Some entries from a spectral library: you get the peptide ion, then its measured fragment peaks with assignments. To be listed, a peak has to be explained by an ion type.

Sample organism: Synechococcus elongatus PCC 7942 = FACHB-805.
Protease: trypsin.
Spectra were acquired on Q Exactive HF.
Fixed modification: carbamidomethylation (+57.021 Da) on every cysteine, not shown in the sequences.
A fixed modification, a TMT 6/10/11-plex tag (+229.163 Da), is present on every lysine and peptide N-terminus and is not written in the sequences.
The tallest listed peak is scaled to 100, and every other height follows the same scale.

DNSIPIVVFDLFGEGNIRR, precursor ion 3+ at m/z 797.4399
112.087 13 immonium R-NH3
120.081 57 immonium F
158.093 13 y1-NH3
175.119 90 y1
183.149 35 internal IP-CO
211.144 34 internal IP
230.170 89 intact tag
308.188 19 y5^2
310.213 23 internal PIV
345.197 13 b1
459.240 9 b2
518.278 14 a3
528.262 9 b3-H2O
531.297 27 y9^2
546.272 62 b3
598.342 8 y5-NH3
631.362 26 a4
659.356 100 b4
784.406 14 y7-NH3
801.432 11 y7
866.481 12 y15^2
869.493 42 b6
931.475 11 y8-NH3
968.562 21 b7
1306.654 8 y11-NH3
Estimated confidence: 99%

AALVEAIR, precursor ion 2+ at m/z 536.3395
112.087 13 immonium R-NH3
158.093 25 y1-NH3
175.119 97 y1
230.170 100 intact tag
271.176 9 y2-NH3
273.212 12 a1
301.207 21 b1
359.240 20 y3
372.245 19 b2
485.329 33 b3
584.397 26 b4
713.440 41 b5
771.472 10 y7
784.477 23 b6
Estimated confidence: 99%

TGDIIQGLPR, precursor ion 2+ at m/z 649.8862
112.087 10 immonium R-NH3
158.093 14 y1-NH3
175.119 35 y1
230.170 100 intact tag
255.145 39 y2-NH3
272.172 17 y2
303.223 7 a1
331.218 8 b1
503.266 45 b3
616.350 31 b4
729.435 17 b5
796.504 32 y7
857.493 10 b6
914.514 22 b7
968.553 10 y9
Estimated confidence: 99%

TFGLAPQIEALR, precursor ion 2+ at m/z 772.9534
112.087 9 immonium R-NH3
120.081 7 immonium F
158.093 16 y1-NH3
175.119 75 y1
230.170 100 intact tag
303.223 10 a1
331.218 15 b1
359.240 11 y3
535.308 13 b3
620.398 8 a4
648.392 19 b4
719.429 33 b5
826.478 12 y7
944.541 10 b7
1067.620 10 y10
1214.689 11 y11
Estimated confidence: 99%

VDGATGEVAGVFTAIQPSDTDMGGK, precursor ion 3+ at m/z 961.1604
120.081 36 immonium F
187.071 9 internal GE
228.134 12 internal VAG
230.170 50 intact tag
231.113 31 internal FT-H2O
249.124 8 internal FT
376.276 17 y1
433.297 20 y2
444.266 20 b2
490.319 45 y3
572.325 19 b4
621.359 49 y4
623.800 9 y10-H2O^2
673.372 21 b5
730.393 15 b6
736.387 15 y5
831.441 8 a7
837.434 25 y6
859.436 99 b7
952.458 10 y7
958.505 36 b8
1029.542 33 b9
1039.493 12 y8
1086.563 83 b10
1136.546 100 y9
1157.637 8 a11
1185.632 29 b11
1246.593 8 y10-H2O
1247.580 20 y10-NH3
1377.688 8 y11
Estimated confidence: 99%